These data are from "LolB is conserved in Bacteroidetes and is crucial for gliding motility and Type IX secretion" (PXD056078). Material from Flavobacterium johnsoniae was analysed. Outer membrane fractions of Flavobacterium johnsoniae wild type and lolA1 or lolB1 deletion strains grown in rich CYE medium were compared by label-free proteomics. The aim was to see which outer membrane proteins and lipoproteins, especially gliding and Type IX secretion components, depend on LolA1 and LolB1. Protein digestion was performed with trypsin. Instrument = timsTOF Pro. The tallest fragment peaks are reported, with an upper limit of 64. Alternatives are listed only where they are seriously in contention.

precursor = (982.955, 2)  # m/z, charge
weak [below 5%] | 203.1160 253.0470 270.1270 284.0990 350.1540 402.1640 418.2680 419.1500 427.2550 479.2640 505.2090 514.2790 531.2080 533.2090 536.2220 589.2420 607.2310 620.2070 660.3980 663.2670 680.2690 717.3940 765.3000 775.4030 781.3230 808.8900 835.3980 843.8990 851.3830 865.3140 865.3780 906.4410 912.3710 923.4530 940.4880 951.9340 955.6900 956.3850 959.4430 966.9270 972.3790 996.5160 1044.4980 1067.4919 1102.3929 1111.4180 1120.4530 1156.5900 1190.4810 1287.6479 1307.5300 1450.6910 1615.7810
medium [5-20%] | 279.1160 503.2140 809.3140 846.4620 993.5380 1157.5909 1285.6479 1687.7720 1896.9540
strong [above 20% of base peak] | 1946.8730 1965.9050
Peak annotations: b2 279.1160, b3 350.1540, internal ATDN 402.1640, y4 418.2680, y6 660.3980, b6 680.2690, a7 781.3230, b7 809.3140, y15-17^2 835.3980, y15^2 843.8990, y8 846.4620, b8 972.3790, y9 993.5380, y10 1156.5900, b10 1190.4810, y11 1285.6479
Potential peptides:
#1 FMATDNEYFADEIGTLK - 0.99
PTMs: none
Intensity explained: 22%
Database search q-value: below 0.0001
Precursor neutral mass: 1963.895 Da